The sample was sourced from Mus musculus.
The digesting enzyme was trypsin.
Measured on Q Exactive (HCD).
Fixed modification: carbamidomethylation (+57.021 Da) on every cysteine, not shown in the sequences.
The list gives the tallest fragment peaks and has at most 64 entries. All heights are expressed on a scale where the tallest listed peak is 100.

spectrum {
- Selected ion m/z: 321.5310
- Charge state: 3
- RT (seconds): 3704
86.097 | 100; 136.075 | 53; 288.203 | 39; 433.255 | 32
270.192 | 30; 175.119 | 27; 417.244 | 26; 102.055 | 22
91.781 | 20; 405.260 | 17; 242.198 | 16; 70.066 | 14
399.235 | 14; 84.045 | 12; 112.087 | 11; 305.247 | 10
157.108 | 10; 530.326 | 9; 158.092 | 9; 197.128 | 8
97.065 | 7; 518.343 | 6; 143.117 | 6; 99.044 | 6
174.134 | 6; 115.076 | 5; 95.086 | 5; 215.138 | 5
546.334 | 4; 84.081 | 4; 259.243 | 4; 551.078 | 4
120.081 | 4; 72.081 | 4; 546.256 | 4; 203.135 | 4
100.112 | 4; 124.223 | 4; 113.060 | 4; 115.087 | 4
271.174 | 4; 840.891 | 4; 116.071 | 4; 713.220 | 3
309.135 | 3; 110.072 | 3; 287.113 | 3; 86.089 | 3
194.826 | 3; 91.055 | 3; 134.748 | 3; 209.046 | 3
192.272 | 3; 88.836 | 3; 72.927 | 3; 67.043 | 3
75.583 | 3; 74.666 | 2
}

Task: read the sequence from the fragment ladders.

The precursor has m/z 321.5310 and charge 3+, which gives a neutral mass of 961.571 Da.

Stepping through the y ions from the C-terminus, beginning from water plus a proton (19.018):
y1 175.119: +156.101 = R
y2 288.203: +113.084 = L/I
y3 417.244: +129.041 = E
y4 530.326: +113.082 = L/I
Taking the last y ion from MH+ leaves 432.25 = a stretch that the mass alone does not identify

b ladder (N-terminus first), start = proton (1.007):
b2 270.192: +269.185 = possibly L/I + R (order not shown)
b3 433.255: +163.063 = Y
b4 546.334: +113.079 = L/I
From the final b ion to the full peptide (MH+, water subtracted): 398.23 = a stretch that the mass alone does not identify

The steps fix [269.185]YLELR, where a mass stands for residues that they leave open. Each L may be isoleucine.

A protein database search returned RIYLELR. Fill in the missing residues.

RI accounts for the 269.185 gap (calc. 269.185).
The whole peptide comes to 961.571 Da, against 961.571 measured.

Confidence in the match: 95%
Fragment ions:
ion	m/z
imm. E-H2O	84.045
imm. L/I	86.097
imm. E	102.055
imm. R-NH3	112.087
imm. Y	136.075
y1-H2O	157.108
y1-NH3	158.092
y1	175.119
a2	242.198
b2	270.192
y2-NH3	271.174
y2	288.203
y3-H2O	399.235
a3	405.260
y3	417.244
b3	433.255
a4	518.343
y4	530.326
b4	546.334